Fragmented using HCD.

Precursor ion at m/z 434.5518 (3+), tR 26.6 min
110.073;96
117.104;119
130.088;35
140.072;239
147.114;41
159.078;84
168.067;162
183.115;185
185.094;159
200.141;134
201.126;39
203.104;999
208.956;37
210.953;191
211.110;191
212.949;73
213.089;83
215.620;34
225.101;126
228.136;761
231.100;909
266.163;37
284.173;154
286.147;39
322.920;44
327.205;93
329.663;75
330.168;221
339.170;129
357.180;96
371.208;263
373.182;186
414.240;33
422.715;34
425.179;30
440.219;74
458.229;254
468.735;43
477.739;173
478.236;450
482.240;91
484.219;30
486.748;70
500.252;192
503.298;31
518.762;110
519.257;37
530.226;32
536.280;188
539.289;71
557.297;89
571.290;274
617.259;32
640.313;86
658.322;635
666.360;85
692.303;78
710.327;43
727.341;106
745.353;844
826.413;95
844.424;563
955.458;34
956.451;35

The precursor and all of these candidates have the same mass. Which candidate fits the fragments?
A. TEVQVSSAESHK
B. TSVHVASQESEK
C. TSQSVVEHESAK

Option A, TEVQVSSAESHK. Matching the b and y ions to the spectrum gives 18 for A, 1 for B and 3 for C.

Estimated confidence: 99%
Peak assignments: 110.073 (H immonium) | 130.088 (y1-17) | 147.114 (y1) | 159.078 (internal SA) | 200.141 (internal VQ-28) | 203.104 (a2) | 213.089 (b2-18) | 225.101 (internal SH) | 228.136 (internal VQ) | 231.100 (b2) | 266.163 (y2-18) | 284.173 (y2) | 286.147 (y5^2) | 327.205 (internal VQV) | 329.663 (y6^2) | 330.168 (b3) | 339.170 (internal EVQ-18) | 357.180 (internal EVQ) | 371.208 (y3) | 373.182 (y7^2) | 414.240 (internal VQVS) | 422.715 (y8^2) | 425.179 (internal AESH) | 440.219 (b4-18) | 458.229 (b4) | 477.739 (y9-18^2) | 478.236 (y9-17^2) | 482.240 (y4-18) | 486.748 (y9^2) | 500.252 (y4) | 536.280 (y10^2) | 539.289 (b5-18) | 557.297 (b5) | 571.290 (y5) | 640.313 (y6-18) | 658.322 (y6) | 727.341 (y7-18) | 745.353 (y7) | 826.413 (y8-18) | 844.424 (y8) | 955.458 (y9-17)